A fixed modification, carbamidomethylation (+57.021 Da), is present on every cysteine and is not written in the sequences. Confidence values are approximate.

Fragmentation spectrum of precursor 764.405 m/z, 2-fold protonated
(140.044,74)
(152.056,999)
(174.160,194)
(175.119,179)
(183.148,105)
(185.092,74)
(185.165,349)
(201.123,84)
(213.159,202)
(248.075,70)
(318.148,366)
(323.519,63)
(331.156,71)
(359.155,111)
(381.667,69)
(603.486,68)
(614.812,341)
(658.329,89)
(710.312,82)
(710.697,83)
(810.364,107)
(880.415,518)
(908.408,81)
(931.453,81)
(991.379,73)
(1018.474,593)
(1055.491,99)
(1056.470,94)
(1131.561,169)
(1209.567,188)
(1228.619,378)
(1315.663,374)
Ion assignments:
175.119	y1
931.453	y8
1018.474	y9
1131.561	y10
1228.619	y11
614.812	y11^2
1315.663	y12
658.329	y12^2
213.159	b2
185.165	a2
185.092	int. SP
201.123	int. LS
Call: IVSPLSDLNEEVGR
ID confidence: probable, 90%
Mods: none
Cleavages seen: 6 of 13
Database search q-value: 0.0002
Species: Caenorhabditis elegans

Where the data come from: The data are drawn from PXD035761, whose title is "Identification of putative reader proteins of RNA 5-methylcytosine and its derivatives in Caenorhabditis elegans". Species of origin: Caenorhabditis elegans. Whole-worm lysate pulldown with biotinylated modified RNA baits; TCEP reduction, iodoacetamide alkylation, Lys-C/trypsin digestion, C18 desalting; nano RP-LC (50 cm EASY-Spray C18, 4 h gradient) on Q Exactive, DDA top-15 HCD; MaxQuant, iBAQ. Sample conditions: material: whole worm lysate, RNA bait pulldown; time: gravid adult; medium: NGM plates with E. coli HB101. The sample was digested using trypsin. The peptides were measured on Q Exactive. Fragment m/z values are singly charged equivalents where a charge could be assigned, and as recorded otherwise.